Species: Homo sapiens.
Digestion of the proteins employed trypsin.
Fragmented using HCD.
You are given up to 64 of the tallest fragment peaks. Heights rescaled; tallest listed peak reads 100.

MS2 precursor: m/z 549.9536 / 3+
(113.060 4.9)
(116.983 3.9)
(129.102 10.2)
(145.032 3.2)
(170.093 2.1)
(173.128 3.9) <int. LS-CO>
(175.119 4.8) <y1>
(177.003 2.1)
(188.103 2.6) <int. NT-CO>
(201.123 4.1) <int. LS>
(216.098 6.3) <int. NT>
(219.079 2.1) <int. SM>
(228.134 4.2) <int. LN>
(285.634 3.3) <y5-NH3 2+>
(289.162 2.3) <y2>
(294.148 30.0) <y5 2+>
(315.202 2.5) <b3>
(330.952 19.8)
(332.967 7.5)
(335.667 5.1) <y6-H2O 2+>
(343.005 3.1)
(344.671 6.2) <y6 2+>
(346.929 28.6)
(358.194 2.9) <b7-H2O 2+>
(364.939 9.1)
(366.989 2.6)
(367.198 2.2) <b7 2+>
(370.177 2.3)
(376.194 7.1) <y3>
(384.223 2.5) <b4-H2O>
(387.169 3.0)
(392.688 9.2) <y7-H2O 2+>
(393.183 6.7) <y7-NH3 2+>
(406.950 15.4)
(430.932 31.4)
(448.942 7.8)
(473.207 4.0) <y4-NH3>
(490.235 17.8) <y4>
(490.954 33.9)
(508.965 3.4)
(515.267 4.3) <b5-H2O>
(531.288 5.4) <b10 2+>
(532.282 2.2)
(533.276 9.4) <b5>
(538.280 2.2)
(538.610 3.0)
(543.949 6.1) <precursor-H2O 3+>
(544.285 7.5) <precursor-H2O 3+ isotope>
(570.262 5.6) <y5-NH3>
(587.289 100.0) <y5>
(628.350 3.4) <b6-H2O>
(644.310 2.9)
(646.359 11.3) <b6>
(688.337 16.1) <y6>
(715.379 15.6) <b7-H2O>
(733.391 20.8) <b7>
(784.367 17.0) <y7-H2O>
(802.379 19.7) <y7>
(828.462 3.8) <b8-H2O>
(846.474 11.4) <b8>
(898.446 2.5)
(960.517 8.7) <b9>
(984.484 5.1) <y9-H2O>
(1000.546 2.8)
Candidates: {"KSVSMLSLNTPNSNR": "firm, 99%"}
Chemical formula: C67H118N22O24S
Theoretical neutral mass: 1646.8410 Da
Intensity explained: 66%
Bond coverage: 11 of 14
Protein match: Protein ECT2 (ECT2, Q9H8V3)
Residues: 364-378
Species: Homo sapiens